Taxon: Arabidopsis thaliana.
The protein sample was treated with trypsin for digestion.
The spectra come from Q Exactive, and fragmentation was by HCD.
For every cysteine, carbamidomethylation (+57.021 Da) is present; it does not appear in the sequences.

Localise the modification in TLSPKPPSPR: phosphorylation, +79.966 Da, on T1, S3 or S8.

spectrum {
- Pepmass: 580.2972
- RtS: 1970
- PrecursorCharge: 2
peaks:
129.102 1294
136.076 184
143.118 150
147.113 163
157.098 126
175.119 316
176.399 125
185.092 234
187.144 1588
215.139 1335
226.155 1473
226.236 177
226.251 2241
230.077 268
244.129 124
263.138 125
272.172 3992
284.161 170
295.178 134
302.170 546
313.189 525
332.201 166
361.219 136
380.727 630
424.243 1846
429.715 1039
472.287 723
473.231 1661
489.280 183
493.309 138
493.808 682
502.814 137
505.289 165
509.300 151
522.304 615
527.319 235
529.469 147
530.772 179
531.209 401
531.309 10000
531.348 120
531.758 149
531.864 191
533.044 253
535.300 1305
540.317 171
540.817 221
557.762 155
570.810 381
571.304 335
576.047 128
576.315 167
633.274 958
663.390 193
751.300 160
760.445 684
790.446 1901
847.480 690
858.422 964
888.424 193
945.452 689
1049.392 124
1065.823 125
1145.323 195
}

Assigned site S8: TLSPKPPS(ph)PR. The site that agrees with y7++ at 429.715, y5 at 633.274 and y7 at 858.422 is S8 and not S3. b2 at 215.139, y7++ at 429.715 and y8++ at 473.231 can be matched with the modification on S8, but not with it on T1.

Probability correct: 99%
What each peak is:
175.119	y1
272.172	y2
633.274	y5
858.422	y7
429.715	y7++
945.452	y8
473.231	y8++
215.139	b2
302.170	b3
527.319	b5
361.219	b7++
888.424	b8
535.300	y5-H3PO4
663.390	y6-H3PO4
332.201	y6-H3PO4++
760.445	y7-H3PO4
380.727	y7-H3PO4++
847.480	y8-H3PO4
424.243	y8-H3PO4++
284.161	b3-H2O
790.446	b8-H3PO4
187.144	a2
531.309	precursor-H3PO4++
157.098	int(SP-CO)
185.092	int(SP)
226.155	int(PK)
295.178	int(SPK-H2O)
313.189	int(SPK)